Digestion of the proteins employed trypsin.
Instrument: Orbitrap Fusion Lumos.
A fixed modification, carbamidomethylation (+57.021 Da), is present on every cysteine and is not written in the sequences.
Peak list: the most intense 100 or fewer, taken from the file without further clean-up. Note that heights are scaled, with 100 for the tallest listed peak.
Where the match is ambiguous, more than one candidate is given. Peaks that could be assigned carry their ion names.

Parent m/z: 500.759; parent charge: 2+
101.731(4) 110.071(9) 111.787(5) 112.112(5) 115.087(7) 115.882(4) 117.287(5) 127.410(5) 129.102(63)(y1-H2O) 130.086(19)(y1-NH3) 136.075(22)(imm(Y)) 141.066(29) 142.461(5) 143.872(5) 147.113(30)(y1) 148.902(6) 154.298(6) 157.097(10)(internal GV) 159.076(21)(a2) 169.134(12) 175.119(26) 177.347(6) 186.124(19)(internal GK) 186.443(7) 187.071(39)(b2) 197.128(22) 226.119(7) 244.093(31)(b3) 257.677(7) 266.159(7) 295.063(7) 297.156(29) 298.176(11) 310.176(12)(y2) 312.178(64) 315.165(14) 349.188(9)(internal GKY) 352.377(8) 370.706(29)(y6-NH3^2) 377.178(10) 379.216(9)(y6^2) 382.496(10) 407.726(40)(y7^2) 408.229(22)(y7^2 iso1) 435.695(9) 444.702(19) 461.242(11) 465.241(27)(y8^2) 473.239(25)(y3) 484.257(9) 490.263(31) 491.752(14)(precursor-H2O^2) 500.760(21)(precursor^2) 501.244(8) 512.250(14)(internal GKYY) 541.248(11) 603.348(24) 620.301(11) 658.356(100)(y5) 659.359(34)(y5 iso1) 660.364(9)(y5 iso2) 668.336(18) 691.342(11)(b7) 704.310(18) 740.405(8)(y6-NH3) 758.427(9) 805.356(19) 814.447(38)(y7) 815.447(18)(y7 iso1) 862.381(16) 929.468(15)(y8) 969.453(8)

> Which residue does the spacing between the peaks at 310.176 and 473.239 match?
Taking the difference yields 163.063, in agreement with tyrosine (Y), residue mass 163.063.

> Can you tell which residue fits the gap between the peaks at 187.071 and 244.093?
It works out to 57.022, which fits glycine (G) (residue mass 57.021).

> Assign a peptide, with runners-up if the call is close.
ADGVGKYYK
Confidence in the match: high
Alternatives: none found

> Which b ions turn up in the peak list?
b2, b3 and b7.

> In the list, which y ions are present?
y1, y2, y3, y5, y6, y7 and y8.

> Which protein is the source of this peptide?
Candidate alpha amylase Glycoside hydrolase family 13 (Fjoh_1948, A5FII4), residues 240 to 248.

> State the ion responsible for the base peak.
The annotation at m/z 658.356 is y5, which stands for the last 5 residues (GKYYK), charge 1+.